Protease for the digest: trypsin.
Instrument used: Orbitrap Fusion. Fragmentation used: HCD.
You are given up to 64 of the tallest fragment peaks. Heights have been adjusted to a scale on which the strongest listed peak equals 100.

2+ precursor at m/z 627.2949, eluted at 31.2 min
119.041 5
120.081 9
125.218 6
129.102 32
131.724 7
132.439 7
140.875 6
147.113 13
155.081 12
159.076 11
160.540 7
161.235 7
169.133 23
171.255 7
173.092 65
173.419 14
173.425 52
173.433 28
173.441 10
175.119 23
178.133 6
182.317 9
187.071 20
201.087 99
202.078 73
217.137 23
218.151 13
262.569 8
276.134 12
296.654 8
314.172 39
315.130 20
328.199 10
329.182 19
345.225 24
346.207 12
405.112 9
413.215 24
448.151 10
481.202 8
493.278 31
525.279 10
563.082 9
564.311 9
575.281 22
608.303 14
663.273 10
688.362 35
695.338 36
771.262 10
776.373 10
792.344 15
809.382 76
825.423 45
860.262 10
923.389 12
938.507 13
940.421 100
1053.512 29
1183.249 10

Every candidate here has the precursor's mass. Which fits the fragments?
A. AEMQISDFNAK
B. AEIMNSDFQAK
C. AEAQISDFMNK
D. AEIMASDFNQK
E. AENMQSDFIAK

The answer is B. Match counts for b and y ions: 4 for A, 11 for B, 3 for C, 6 for D and 5 for E.

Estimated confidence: 99%
Annotation:
y1: 147.113
y2: 218.151
y3: 346.207
y4: 493.278
y5: 608.303
y6: 695.338
y7: 809.382
y8: 940.421
y9: 1053.512
b2: 201.087
b3: 314.172
y1-H2O: 129.102
y3-H2O: 328.199
y3-NH3: 329.182
y8-NH3: 923.389
a2: 173.092
int. FQ: 276.134
int. MNSD: 448.151
immonium F: 120.081